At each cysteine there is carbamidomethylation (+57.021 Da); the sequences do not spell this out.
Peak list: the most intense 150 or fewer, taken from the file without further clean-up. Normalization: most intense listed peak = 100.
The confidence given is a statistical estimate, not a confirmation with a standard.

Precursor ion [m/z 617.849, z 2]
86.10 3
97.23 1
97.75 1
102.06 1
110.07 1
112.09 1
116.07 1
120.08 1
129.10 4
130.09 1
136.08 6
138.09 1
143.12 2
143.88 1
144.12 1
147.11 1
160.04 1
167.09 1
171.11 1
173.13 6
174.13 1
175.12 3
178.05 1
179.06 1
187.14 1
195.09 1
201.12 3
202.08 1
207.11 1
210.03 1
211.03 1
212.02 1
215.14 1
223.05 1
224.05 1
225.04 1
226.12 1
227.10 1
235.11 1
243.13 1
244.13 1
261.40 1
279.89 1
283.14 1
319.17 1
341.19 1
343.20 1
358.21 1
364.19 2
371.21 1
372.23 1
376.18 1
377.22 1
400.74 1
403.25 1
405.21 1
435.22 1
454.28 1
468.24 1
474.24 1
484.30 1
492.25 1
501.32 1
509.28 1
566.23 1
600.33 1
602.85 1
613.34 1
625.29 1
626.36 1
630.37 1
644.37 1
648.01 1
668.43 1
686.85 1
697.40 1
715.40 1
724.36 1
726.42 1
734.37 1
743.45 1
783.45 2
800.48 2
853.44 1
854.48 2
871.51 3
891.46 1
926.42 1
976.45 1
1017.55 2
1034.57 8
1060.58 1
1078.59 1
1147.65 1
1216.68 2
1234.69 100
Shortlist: {"SIYAGIEIGRR": "99%"}
Molecular formula: C54H91N17O16; Precursor neutral mass: 1233.683 Da; Residues whose order the peaks leave open: I8-R10
Fragment matches:
- 1234.69: p
- 1034.57: y9
- 173.13: a2
- 136.08: Imm-Y
- 86.10: Imm-L/I
- 175.12: y1
- 871.51: y8
- 201.12: b2
- 1017.55: y9-17
- 783.45: y7-17
- 364.19: b3
- 854.48: y8-17
- 800.48: y7
- 501.32: y4
- 1060.58: b10
- 613.34: y5-17
- 1147.65: y10
- 112.09: Imm-R-17
- 484.30: y4-17
- 400.74: y7^2+
- 630.37: y5
- 102.06: Imm-E
- 509.28: y9-17^2+
- 435.22: b4
- 371.21: y3-17
- 492.25: b5
- 743.45: y6
- 405.21: internal IYAG
- 726.42: y6-17
- 474.24: b5-18
- 174.13: a2 iso1
- 734.37: b7
- 372.23: y6^2+

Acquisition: Sample from Flavobacterium johnsoniae. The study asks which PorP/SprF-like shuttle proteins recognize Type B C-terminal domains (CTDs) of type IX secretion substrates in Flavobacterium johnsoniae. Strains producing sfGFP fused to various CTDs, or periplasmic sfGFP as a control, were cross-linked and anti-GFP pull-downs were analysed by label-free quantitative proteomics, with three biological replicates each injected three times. The sample: strain: CJ1827 (streptomycin-resistant derivative of ATCC 17061); material: cell lysate; medium: Casitone Yeast Extract (CYE); extract: anti-GFP co-immunoprecipitation after DSSO cross-linking. For digestion, trypsin was used. Tandem mass spectra were obtained on Q Exactive Plus. Where isotope peaks gave a fragment's charge, it was converted to its singly charged m/z.